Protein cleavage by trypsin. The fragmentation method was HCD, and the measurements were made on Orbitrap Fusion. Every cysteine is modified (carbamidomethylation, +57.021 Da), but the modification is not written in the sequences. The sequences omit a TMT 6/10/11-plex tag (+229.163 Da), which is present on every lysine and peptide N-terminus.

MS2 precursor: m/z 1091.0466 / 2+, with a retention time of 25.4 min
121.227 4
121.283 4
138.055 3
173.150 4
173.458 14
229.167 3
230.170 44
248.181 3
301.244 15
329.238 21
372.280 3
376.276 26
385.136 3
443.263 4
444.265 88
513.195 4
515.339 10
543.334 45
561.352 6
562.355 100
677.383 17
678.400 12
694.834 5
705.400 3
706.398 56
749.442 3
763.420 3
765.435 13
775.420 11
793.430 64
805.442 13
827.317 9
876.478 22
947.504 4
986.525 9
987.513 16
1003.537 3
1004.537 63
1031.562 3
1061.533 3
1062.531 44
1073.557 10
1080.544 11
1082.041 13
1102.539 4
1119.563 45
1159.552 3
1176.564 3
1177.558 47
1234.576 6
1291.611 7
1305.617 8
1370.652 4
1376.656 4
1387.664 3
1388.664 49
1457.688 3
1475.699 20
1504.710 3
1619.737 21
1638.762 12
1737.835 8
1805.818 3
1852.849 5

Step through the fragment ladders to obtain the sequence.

The neutral mass calculated from the precursor m/z 1091.0466 and charge 2+ is 2180.079 Da.

Here is the y series, read from the C-terminus and starting from water plus a proton (19.018):
y1 376.276: +357.258 = K(+229.16)
y2 562.355: +186.079 = W
y3 677.383: +115.028 = D
y4 805.442: +128.059 = Q
y5 876.478: +71.036 = A
y6 1004.537: +128.059 = Q
y7 1119.563: +115.026 = possibly D
y9 1291.611: +172.048 = tentatively D + G, order unknown
y10 1388.664: +97.053 = P
y11 1475.699: +87.035 = S
y12 1638.762: +163.063 = Y
y13 1737.835: +99.073 = V
y14 1852.849: +115.014 = D
Beyond the last y ion, up to the whole peptide (MH+): 328.24 = V with the terminal +229.16

b series, N-terminal residue first, counted from a proton (1.007):
b1 329.238: +328.231 = V with the terminal +229.16
b2 444.265: +115.027 = D
b3 543.334: +99.069 = V
b4 706.398: +163.064 = Y
b5 793.430: +87.032 = S
b7 947.504: +154.074 = tentatively G + P, order unknown
b8 1062.531: +115.027 = D
b9 1177.558: +115.027 = possibly D
b10 1305.617: +128.059 = Q
b11 1376.656: +71.039 = A
b12 1504.710: +128.054 = Q
b13 1619.737: +115.027 = D
b14 1805.818: +186.081 = W
Remainder from the last b ion to MH+ minus water: 357.26 = K(+229.16)

b 947.504 plus y 1291.611 differs from the neutral mass plus two protons by 57.02 = G

Putting the steps together: VDVYSPGD(115.027 Da)QAQDWK. This is not a full sequence.

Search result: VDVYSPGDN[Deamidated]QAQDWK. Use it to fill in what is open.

N[Deamidated] weighs 115.027, for the gap of 115.027.
Peptide mass: 2180.079 Da (calculated).

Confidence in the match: firm
Identified fragments:
376.276 → y1+
562.355 → y2+
677.383 → y3+
805.442 → y4+
876.478 → y5+
1004.537 → y6+
1119.563 → y7+
1291.611 → y9+
1388.664 → y10+
694.834 → y10++
1475.699 → y11+
1638.762 → y12+
1737.835 → y13+
1852.849 → y14+
329.238 → b1+
444.265 → b2+
543.334 → b3+
706.398 → b4+
793.430 → b5+
947.504 → b7+
1062.531 → b8+
1177.558 → b9+
1305.617 → b10+
1376.656 → b11+
1504.710 → b12+
1619.737 → b13+
1805.818 → b14+
986.525 → y6-H2O+
987.513 → y6-NH3+
1102.539 → y7-NH3+
1370.652 → y10-H2O+
1457.688 → y11-H2O+
775.420 → b5-H2O+
1159.552 → b9-H2O+
301.244 → a1+
515.339 → a3+
678.400 → a4+
765.435 → a5+
1082.041 → p-H2O++
385.136 → PGDN[Deamidated] internal
513.195 → PGDN[Deamidated]Q internal
230.170 → intact tag